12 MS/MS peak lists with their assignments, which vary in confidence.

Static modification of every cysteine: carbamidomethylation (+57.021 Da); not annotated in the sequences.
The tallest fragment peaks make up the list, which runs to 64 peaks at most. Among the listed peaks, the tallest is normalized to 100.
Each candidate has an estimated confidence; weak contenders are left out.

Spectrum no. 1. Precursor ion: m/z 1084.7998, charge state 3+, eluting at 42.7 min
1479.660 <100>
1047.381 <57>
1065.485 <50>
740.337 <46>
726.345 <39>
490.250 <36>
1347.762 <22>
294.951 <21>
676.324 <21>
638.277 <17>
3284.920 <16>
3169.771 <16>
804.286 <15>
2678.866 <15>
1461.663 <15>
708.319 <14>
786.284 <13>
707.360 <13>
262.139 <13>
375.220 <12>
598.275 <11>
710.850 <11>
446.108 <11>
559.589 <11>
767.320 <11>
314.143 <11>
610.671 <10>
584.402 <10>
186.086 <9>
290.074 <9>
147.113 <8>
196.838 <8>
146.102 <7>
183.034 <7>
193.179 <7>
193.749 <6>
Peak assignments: 147.11: y1 | 186.09: int. GQ | 262.14: y2 | 314.14: int. GQQ | 375.22: y3 | 490.25: y4 | 676.32: y5 | 740.34: y12 2+ | 786.28: b8-H2O | 804.29: b8 | 1047.38: b11 | 1065.49: y8 | 1461.66: y12-H2O | 1479.66: y12
Possible identities: {"DGDTQTDAGGEPDSLGQQPTDTPYEWDLDK picked at isotope +1": 0.90}
PTMs: none; Protein's organism: Homo sapiens; Observed mass: 3251.378 Da (M+1 peak)

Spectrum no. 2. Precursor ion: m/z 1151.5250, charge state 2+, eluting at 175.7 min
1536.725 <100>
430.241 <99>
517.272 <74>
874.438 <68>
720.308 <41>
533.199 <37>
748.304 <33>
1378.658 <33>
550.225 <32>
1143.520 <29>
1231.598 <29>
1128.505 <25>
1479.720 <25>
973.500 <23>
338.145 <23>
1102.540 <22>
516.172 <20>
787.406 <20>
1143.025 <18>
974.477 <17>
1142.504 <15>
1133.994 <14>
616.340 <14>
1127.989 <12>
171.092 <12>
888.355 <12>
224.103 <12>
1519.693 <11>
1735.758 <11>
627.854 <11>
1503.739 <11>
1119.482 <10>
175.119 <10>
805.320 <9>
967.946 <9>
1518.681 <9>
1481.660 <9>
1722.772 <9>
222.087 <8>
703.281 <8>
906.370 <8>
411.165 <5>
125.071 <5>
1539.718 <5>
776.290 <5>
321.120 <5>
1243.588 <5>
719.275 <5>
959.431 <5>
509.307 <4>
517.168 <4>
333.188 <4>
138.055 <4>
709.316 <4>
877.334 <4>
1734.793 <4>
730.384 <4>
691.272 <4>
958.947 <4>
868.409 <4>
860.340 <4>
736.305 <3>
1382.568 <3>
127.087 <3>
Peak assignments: 175.12: y1 | 333.19: y3 | 430.24: y4 | 517.27: y5 | 616.34: y6 | 730.38: y7 | 748.30: b6-H2O | 787.41: y8 | 805.32: b7-H2O | 874.44: y9 | 906.37: b8-H2O | 958.95: y18-H2O 2+ | 959.43: y18-NH3 2+ | 967.95: y18 2+ | 973.50: y10 | 1102.54: y11 | 1231.60: y12 | 1378.66: y13 | 1479.72: y14 | 1519.69: y15-NH3 | 1536.73: y15
Possible identities: {"(ac)-PNNPDWGTFEEVSGNVSPGTR": 0.99}
PTMs: acetylation on the N-terminus; Mass error: +2.5 ppm; Protein's organism: Homo sapiens; Observed mass: 2301.035 Da

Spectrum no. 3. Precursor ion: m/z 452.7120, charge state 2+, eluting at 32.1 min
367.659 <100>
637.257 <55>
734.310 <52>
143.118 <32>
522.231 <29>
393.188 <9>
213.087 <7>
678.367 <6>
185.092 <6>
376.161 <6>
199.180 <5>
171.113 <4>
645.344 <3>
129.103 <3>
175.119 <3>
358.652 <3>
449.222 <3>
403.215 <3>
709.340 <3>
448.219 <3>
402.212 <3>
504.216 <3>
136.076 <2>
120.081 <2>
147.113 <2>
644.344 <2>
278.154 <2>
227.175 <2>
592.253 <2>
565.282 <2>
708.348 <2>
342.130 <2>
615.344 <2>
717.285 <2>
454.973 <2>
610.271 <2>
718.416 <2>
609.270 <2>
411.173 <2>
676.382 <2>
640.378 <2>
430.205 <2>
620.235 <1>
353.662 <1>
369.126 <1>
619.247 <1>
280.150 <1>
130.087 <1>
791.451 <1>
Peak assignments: 129.10: y1-H2O | 130.09: y1-NH3 | 143.12: a1 | 147.11: y1 | 171.11: b1 | 278.15: y2 | 342.13: int. PDE | 358.65: y6-H2O 2+ | 367.66: y6 2+ | 376.16: y3-NH3 | 393.19: y3 | 504.22: y4-H2O | 522.23: y4 | 619.25: y5-H2O | 620.24: y5-NH3 | 637.26: y5 | 717.29: y6-NH3 | 734.31: y6
Possible identities: {"(ac)-KPDEDMK": 0.85, "another sequence or form": 0.15}
PTMs: acetylation on the N-terminus; Mass error: +9.6 ppm; Protein's organism: Homo sapiens; Observed mass: 903.409 Da

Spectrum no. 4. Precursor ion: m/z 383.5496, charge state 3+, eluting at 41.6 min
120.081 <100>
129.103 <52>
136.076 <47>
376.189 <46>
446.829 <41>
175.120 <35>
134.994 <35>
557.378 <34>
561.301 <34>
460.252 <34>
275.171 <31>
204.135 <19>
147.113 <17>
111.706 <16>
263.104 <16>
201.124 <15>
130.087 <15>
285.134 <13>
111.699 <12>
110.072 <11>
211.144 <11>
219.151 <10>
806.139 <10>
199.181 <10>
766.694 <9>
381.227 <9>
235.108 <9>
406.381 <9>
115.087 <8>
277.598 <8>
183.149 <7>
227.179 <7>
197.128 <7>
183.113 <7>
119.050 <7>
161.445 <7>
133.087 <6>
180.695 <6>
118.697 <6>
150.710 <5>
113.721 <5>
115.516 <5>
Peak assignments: 120.08: immonium F | 129.10: y1-H2O | 130.09: y1-NH3 | 147.11: y1 | 183.11: int. VT-H2O | 201.12: int. VT | 204.14: y2 | 235.11: a2 | 263.10: b2 | 275.17: y3 | 376.19: b3 | 460.25: y5 | 561.30: y6
Possible identities: {"FDILVTGQAGK": 0.99}
PTMs: none; Mass error: +2.8 ppm; Protein's organism: Homo sapiens; Observed mass: 1147.627 Da

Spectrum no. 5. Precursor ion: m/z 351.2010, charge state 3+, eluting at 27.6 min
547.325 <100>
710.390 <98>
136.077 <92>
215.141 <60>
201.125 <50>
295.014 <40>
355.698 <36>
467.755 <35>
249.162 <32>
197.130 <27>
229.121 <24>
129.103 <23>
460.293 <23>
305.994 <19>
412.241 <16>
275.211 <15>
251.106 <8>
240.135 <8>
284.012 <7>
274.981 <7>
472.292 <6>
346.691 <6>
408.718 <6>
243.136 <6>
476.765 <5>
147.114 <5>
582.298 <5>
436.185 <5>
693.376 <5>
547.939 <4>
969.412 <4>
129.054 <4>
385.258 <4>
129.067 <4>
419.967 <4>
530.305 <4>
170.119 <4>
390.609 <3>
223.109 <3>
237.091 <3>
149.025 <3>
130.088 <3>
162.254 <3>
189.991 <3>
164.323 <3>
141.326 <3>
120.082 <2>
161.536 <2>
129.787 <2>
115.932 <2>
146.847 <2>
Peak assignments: 129.10: y1-H2O | 130.09: y1-NH3 | 136.08: immonium Y | 147.11: y1 | 201.13: a2 | 215.14: int. EI-CO | 223.11: int. YS-CO | 229.12: b2 | 243.14: int. EI | 251.11: int. YS | 275.21: y2 | 346.69: y6-H2O 2+ | 355.70: y6 2+ | 385.26: y3-H2O | 412.24: y7 2+ | 436.19: int. YSGQ | 460.29: y4 | 467.76: y8-H2O 2+ | 476.77: y8 2+ | 547.33: y5 | 710.39: y6
Possible identities: {"VEIYSGQKK": 0.99}
PTMs: none; Mass error: +9.7 ppm; Protein's organism: Homo sapiens; Observed mass: 1050.581 Da

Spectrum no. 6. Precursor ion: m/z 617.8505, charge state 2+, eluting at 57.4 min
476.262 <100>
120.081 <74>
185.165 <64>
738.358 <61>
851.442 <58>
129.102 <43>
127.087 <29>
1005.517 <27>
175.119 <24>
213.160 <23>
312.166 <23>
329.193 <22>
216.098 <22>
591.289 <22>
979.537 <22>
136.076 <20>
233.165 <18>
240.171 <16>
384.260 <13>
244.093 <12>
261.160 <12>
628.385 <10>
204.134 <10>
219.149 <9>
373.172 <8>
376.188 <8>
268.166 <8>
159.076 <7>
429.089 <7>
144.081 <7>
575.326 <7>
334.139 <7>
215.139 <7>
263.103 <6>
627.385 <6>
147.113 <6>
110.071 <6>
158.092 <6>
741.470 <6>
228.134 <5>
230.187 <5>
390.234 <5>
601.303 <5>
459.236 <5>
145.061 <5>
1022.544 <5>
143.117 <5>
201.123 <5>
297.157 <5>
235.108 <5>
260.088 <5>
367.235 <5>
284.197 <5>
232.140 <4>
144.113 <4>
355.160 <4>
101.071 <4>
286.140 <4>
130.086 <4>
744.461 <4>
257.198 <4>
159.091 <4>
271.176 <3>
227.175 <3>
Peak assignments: 120.08: immonium F | 129.10: a1 | 158.09: y1-NH3 | 175.12: y1 | 232.14: y2 | 233.17: int. LF-CO | 235.11: int. FD-CO | 261.16: int. LF | 263.10: int. FD | 312.17: y3-NH3 | 329.19: y3 | 367.24: b3-NH3 | 376.19: int. LFD | 384.26: b3 | 459.24: y4-NH3 | 476.26: y4 | 591.29: y5 | 627.39: b5-NH3 | 738.36: y6 | 851.44: y7 | 979.54: y8
Possible identities: {"(carb)-LVKLFDFPGR": 0.98}
PTMs: carbamylation on the N-terminus; Mass error: -0.4 ppm; Protein's organism: Homo sapiens; Observed mass: 1233.686 Da

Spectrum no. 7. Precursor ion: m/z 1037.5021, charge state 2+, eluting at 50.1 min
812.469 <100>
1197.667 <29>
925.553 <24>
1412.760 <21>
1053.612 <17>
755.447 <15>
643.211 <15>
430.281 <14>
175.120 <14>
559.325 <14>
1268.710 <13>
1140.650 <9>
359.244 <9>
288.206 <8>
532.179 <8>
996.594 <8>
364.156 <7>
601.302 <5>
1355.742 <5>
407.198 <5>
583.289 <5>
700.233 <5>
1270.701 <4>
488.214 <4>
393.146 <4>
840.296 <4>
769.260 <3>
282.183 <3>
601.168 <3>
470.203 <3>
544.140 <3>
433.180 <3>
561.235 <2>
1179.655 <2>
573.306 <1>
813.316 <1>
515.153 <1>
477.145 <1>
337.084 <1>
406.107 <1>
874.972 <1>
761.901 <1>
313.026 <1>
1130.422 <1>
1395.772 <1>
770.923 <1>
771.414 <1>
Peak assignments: 175.12: y1 | 288.21: y2 | 359.24: y3 | 430.28: y4 | 559.33: y5 | 755.45: y7 | 812.47: y8 | 925.55: y9 | 996.59: y10 | 1053.61: y11 | 1140.65: y12 | 1179.66: y13-H2O | 1197.67: y13 | 1268.71: y14 | 1355.74: y15 | 1412.76: y16
Possible identities: {"VCLCQGSAGSGAIGPVEAAIR picked at isotope +1": 0.50, "VCLCQ(deam)GSAGSGAIGPVEAAIR": 0.40}
Protein's organism: Homo sapiens; Observed mass: 2072.990 Da (M+1 peak)

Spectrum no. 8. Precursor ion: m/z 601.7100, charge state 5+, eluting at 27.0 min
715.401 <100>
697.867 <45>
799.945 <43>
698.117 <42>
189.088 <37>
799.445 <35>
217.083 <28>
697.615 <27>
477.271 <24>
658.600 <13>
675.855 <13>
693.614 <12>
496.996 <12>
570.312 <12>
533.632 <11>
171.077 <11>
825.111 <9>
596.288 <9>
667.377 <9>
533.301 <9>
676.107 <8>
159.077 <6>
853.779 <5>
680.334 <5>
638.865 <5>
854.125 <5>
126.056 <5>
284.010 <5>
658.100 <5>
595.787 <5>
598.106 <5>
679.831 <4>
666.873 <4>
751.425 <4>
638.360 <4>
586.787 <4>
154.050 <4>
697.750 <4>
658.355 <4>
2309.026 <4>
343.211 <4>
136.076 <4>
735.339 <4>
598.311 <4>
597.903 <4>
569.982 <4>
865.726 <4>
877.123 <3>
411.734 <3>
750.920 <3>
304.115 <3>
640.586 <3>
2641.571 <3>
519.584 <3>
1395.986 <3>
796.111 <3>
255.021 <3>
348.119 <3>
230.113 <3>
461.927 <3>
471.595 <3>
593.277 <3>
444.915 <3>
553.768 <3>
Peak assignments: 159.08: int. SA | 189.09: a2 | 217.08: b2 | 230.11: int. SAA | 304.12: b3 | 343.21: y3 | 411.73: y7 2+ | 444.92: y12 3+ | 477.27: y13 3+ | 533.30: y15 3+ | 533.63: y15 3+ isotope | 597.90: precursor-H2O 5+ | 598.11: precursor-NH3 5+ | 598.31: precursor-NH3 5+ isotope | 638.36: y11 2+ | 638.87: y11 2+ isotope | 658.36: y12-NH3 2+ | 666.87: y12 2+ | 667.38: y12 2+ isotope | 715.40: y13 2+ | 750.92: y14 2+ | 751.43: y14 2+ isotope | 799.45: y15 2+ | 799.95: y15 2+ isotope | 877.12: y25 3+
Possible identities: {"SESAASSTGKEDKQPAPGPVEKPPREPAR picked at isotope +1": 0.90}
PTMs: none; Protein's organism: Homo sapiens; Observed mass: 3003.514 Da (M+1 peak)

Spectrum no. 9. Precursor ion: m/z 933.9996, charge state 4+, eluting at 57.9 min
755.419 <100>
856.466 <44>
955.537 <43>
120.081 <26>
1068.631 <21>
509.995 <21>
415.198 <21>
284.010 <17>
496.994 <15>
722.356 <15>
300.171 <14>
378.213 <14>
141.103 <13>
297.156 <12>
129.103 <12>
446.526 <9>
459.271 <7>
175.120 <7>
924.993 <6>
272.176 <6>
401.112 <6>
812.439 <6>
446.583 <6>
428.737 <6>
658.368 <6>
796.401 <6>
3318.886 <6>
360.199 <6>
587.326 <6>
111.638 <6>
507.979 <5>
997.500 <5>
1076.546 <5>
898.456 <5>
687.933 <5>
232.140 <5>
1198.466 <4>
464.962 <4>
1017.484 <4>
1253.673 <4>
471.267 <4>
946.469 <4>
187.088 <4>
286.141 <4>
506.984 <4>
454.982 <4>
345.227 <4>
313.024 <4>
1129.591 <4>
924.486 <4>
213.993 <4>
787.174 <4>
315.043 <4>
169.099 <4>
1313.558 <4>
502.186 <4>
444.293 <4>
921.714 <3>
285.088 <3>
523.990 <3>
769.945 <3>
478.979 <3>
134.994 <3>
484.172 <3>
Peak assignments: 120.08: immonium F | 141.10: int. PA-CO | 169.10: int. PA | 175.12: y1 | 232.14: y2 | 272.18: a2 | 286.14: int. DVA | 297.16: int. PAQ | 300.17: b2 | 360.20: y3 | 378.21: y7 2+ | 415.20: b3 | 428.74: y8 2+ | 459.27: y4 | 587.33: y5 | 658.37: y6 | 755.42: y7 | 856.47: y8 | 898.46: b16 2+ | 946.47: b8 | 955.54: y9 | 1068.63: y10
Possible identities: {"LWDVADFVKPPQGENVFFLVTNFLVTPAQVQGR picked at isotope +1": 0.90}
PTMs: none; Protein's organism: Homo sapiens; Observed mass: 3731.969 Da (M+1 peak)

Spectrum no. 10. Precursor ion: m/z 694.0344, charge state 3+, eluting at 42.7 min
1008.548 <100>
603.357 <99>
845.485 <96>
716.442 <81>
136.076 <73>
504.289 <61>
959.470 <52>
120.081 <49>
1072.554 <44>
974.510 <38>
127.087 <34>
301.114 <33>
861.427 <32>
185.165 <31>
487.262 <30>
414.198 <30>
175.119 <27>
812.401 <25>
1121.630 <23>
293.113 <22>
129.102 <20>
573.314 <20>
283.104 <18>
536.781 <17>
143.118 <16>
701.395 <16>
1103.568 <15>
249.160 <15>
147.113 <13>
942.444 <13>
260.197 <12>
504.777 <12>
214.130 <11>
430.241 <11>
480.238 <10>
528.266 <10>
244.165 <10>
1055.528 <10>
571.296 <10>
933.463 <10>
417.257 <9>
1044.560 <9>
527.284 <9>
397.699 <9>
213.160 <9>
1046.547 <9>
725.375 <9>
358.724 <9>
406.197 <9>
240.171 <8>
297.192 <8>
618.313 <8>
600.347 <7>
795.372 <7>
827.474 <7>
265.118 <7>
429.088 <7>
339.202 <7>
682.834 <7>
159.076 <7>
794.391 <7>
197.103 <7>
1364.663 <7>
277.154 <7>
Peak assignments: 120.08: immonium F | 136.08: immonium Y | 175.12: y1 | 185.17: int. IV-CO | 213.16: int. IV | 249.16: int. LY-CO | 265.12: int. YE-CO | 277.15: int. LY | 293.11: int. YE | 358.72: y6 2+ | 397.70: b7-H2O 2+ | 406.20: int. LYE | 417.26: y3 | 480.24: b8 2+ | 487.26: y4-NH3 | 504.29: y4 | 504.78: y8 2+ | 528.27: b9-NH3 2+ | 536.78: b9 2+ | 603.36: y5 | 618.31: b10 2+ | 682.83: b11 2+ | 716.44: y6 | 725.38: b6 | 794.39: b7-H2O | 795.37: b7-NH3 | 812.40: b7 | 827.47: y7-H2O | 845.49: y7 | 942.44: b8-NH3 | 959.47: b8 | 1008.55: y8 | 1044.56: a9 | 1055.53: b9-NH3 | 1072.55: b9 | 1121.63: y9 | 1364.66: b11
Possible identities: {"(carb)-GRPENKSFLYEIVSNKR": 0.95}
PTMs: carbamylation on the N-terminus; Mass error: -2.3 ppm; Protein's organism: Homo sapiens; Observed mass: 2079.081 Da

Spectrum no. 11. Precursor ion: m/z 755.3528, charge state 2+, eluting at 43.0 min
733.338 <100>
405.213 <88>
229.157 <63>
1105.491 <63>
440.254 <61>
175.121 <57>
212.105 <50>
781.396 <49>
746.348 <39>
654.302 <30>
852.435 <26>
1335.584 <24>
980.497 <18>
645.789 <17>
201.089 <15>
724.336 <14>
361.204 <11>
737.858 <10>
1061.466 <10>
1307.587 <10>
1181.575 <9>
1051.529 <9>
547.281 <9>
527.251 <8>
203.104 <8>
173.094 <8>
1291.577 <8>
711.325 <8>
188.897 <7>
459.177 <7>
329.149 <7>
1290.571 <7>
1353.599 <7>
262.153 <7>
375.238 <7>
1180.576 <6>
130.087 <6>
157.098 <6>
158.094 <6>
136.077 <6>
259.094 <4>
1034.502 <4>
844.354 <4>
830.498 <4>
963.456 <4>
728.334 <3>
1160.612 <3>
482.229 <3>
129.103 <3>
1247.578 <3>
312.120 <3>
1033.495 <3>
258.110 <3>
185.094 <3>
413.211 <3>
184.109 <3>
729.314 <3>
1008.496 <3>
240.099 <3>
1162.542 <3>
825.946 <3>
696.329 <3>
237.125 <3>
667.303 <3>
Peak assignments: 158.09: y1-NH3 | 173.09: a2 | 175.12: y1 | 201.09: b2 | 312.12: b3-H2O | 329.15: int. EAQ | 361.20: y2 | 459.18: b4 | 547.28: y3 | 711.33: y11-NH3 2+ | 729.31: b7 | 746.35: precursor-H2O 2+ | 781.40: y5 | 852.44: y6 | 963.46: y7-NH3 | 980.50: y7 | 1034.50: y8-NH3 | 1051.53: y8 | 1180.58: y9 | 1307.59: a11 | 1335.58: b11
Possible identities: {"AEQ(deam)EAQAPHWWR": 0.99}
PTMs: deamidation on Q3; Mass error: +7.5 ppm; Protein's organism: Homo sapiens; Observed mass: 1508.691 Da

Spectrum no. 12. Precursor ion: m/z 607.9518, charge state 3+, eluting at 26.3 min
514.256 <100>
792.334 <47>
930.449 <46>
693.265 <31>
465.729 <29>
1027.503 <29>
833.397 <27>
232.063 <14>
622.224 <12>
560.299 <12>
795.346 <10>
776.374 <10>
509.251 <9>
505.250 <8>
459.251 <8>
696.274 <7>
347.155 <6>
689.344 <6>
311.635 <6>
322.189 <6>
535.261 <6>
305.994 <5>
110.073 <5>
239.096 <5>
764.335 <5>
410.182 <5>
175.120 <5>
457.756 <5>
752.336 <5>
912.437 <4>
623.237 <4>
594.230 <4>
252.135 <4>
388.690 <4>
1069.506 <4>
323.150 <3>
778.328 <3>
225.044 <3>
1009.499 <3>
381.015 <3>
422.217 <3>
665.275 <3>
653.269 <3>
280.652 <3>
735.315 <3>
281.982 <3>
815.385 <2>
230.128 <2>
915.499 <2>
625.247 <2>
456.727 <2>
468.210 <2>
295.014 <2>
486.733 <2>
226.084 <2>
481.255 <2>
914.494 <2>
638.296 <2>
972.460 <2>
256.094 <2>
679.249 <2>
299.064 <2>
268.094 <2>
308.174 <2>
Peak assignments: 110.07: immonium H | 175.12: y1 | 230.13: y3 2+ | 252.14: int. PPG | 280.65: y4 2+ | 308.17: int. HAV | 322.19: y2 | 323.15: int. GGHA | 388.69: y6 2+ | 456.73: y8-H2O 2+ | 459.25: y3 | 465.73: y8 2+ | 468.21: int. PPGSE | 505.25: y9-H2O 2+ | 514.26: y9 2+ | 560.30: y4 | 679.25: b7-NH3 | 689.34: y5 | 696.27: b7 | 776.37: y6 | 795.35: b8 | 815.39: y7-H2O | 833.40: y7 | 912.44: y8-H2O | 930.45: y8 | 1009.50: y9-H2O | 1027.50: y9
Possible identities: {"(carb)-NESGGHAVPPGSETHFR": 0.99}
PTMs: carbamylation on the N-terminus; Mass error: +8.0 ppm; Protein's organism: Homo sapiens; Observed mass: 1820.834 Da

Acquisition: The material is from Homo sapiens. Proteolysis: trypsin. Fragmentation was done with HCD.